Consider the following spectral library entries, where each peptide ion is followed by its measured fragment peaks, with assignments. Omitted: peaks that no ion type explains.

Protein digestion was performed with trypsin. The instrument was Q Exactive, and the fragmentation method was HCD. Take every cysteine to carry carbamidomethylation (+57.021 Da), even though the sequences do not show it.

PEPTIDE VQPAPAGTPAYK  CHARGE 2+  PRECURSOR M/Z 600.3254
84.081 17 immonium K-17
129.102 22 y1-18
130.086 19 y1-17
136.076 19 immonium Y
141.102 21 int PA-28
147.113 27 y1
169.097 32 int PA
200.139 6 a2
211.108 34 b2-17
228.134 71 b2
310.177 3 y2
325.189 3 b3
327.166 3 int PAGT
402.716 100 y8(2+)
438.238 5 y9(2+)
478.265 23 y4
486.761 23 y10(2+)
541.783 5 y11-18(2+)
636.336 9 y6
707.376 9 y7
786.407 4 y8-18
804.424 72 y8
875.452 6 y9
954.502 6 y10-18
972.514 95 y10
Match probability: 99%

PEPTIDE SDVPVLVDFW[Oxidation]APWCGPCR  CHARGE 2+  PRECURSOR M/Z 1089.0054
169.134 28 int VP-28
175.119 35 y1
197.128 43 int VP
302.136 11 b3
310.213 41 int PVL
328.188 10 int LVD
399.187 22 b4
409.282 25 int VPVL
489.222 21 y4
498.254 18 b5
524.309 40 int PVLVD
593.330 14 b6-18
611.340 42 b6
649.247 11 y5
671.380 11 int PVLVDF
710.410 16 b7
825.437 10 b8
932.386 100 y7
938.437 11 y15(2+)
972.509 16 b9
1003.420 43 y8
1205.498 35 y9
1352.565 29 y10
1467.592 76 y11
1566.660 44 y12
1679.748 28 y13
1875.870 8 y15
Match probability: 90%

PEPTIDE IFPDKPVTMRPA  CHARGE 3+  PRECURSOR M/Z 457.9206
104.053 7 immonium M
120.081 75 immonium F
173.128 5 int VT-28
185.092 10 int PD-28
187.108 5 y2
197.128 6 int PV
201.123 14 int VT
213.087 17 int PD
233.165 54 a2
244.129 15 int DK
261.160 10 b2
341.183 17 b6-17(2+)
371.202 9 y10(3+)
386.211 8 y7(2+)
450.260 15 y8(2+)
474.250 5 y4
547.294 7 y10-18(2+)
556.300 28 y10(2+)
575.296 16 y5
585.320 6 int PVTMR
629.831 5 y11(2+)
674.366 10 y6
771.417 100 y7
899.507 7 y8
1014.536 4 y9
Match probability: 99%